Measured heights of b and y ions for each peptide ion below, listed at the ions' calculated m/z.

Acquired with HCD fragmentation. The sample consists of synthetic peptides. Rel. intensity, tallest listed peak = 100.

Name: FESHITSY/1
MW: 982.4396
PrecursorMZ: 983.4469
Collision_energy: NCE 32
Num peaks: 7
269.113 3 y2
501.209 100 b4
614.293 45 b5
620.304 8 y5
707.336 6 y6
715.341 16 b6
802.373 7 b7

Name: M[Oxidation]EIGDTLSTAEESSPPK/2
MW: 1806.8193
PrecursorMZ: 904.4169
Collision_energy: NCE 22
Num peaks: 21
147.113 19 y1
277.085 57 b2
341.218 60 y3
390.169 83 b3
447.191 13 b4
515.282 17 y5
562.218 17 b5
663.265 19 b6
766.378 40 y15^2
773.368 32 y7
776.349 30 b7
844.405 36 y8
863.382 19 b8
945.452 28 y9
1032.484 94 y10
1145.568 32 y11
1246.616 38 y12
1361.643 21 y13
1418.665 100 y14
1467.616 21 b14
1531.749 30 y15

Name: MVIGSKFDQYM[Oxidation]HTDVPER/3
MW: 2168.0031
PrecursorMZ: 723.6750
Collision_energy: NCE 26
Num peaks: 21
175.119 20 y1
231.116 67 b2
401.222 33 b4
427.212 13 y7^2
500.283 47 y4
615.310 13 y5
646.290 13 y10^2
716.357 33 y6
727.334 7 b12^2
777.338 27 y12^2
777.858 20 b13^2
835.371 20 b14^2
841.386 13 y13^2
853.416 33 y7
878.444 13 b8
884.905 20 b15^2
913.412 87 y15^2
969.954 100 y16^2
997.953 13 b17^2
1019.489 13 y17^2
1316.601 7 b11

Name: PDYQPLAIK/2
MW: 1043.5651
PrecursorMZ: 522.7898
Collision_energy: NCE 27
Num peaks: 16
147.113 30 y1
213.087 77 b2
260.197 18 y2
331.234 15 y3
376.150 25 b3
416.750 2 y7^2
444.318 3 y4
504.209 42 b4
541.371 100 y5
601.262 4 b5
669.429 19 y6
714.346 8 b6
785.383 29 b7
832.493 91 y7
898.467 12 b8
947.520 95 y8

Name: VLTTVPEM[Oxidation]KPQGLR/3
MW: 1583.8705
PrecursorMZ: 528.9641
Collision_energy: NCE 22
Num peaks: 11
213.160 26 b2
314.207 5 b3
415.255 2 b4
423.237 2 y7^2
514.324 6 b5
536.284 100 y9^2
570.336 1 y5
585.819 11 y10^2
636.342 16 y11^2
686.866 89 y12^2
743.408 5 y13^2